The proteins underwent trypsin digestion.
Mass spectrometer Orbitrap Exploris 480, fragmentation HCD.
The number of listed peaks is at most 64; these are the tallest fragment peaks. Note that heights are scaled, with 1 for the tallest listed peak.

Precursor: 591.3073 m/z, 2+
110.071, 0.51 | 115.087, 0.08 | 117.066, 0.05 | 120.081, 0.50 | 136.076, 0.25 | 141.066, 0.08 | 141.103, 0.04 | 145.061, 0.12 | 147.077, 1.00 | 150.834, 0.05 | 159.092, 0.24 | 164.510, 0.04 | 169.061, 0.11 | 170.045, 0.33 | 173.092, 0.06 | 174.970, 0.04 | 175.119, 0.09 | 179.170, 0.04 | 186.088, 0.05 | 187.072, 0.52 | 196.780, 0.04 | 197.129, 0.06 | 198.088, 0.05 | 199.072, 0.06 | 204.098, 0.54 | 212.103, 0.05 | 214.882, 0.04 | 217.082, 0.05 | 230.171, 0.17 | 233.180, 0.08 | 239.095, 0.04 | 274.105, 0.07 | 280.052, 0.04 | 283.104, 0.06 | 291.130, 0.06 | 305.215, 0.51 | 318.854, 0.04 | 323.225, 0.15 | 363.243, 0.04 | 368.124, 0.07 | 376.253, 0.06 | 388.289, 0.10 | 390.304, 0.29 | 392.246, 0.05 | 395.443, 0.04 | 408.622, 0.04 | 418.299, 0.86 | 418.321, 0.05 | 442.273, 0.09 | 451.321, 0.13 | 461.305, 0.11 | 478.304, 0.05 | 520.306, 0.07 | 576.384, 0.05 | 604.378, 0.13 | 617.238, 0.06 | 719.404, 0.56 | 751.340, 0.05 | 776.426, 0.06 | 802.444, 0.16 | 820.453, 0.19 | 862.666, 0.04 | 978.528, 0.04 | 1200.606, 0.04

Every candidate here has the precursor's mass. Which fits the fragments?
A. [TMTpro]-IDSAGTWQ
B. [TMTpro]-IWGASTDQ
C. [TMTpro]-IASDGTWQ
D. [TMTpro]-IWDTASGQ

Candidate D: [TMTpro]-IWDTASGQ. For the b and y ions, the match counts are 2 for A, 3 for B, 2 for C and 8 for D.

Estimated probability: 99%
Fragment annotation: y(1) at 147.077; b(1) at 418.299; b(3) at 719.404; y(2) at 204.098; y(2)-17 at 187.072; cleaved tag at 305.215; a(1) at 390.304; immonium W at 159.092; b(4) at 820.453; b(4)-18 at 802.444; b(2) at 604.378; int(SG) at 145.061; y(3)-17 at 274.105; int(DT-18) at 199.072; y(3) at 291.130; int(TA) at 173.092; y(2)-18 at 186.088; int(DT) at 217.082; a(2) at 576.384; int(SG-28) at 117.066; b(6) at 978.528